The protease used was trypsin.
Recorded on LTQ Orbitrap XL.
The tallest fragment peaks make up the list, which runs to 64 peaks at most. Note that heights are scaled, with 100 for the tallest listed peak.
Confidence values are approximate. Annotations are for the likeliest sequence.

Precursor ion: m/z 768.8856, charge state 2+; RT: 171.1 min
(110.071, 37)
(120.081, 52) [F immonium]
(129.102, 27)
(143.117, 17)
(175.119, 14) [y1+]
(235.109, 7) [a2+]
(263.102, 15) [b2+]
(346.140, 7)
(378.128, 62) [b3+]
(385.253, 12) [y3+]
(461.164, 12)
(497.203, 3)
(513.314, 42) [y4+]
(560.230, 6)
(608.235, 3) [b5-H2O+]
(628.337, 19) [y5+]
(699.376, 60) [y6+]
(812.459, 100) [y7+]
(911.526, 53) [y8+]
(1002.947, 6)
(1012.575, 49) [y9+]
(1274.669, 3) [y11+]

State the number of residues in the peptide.
It has 13 residues.

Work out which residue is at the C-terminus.
Arginine, R.

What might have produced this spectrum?
FDDFTVIADQPIR, probability 0.99

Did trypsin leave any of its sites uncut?
Zero missed sites.

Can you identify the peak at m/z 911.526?
Ion y8+ is the peak at m/z 911.526: the last 8 residues (VIADQPIR), charge 1+.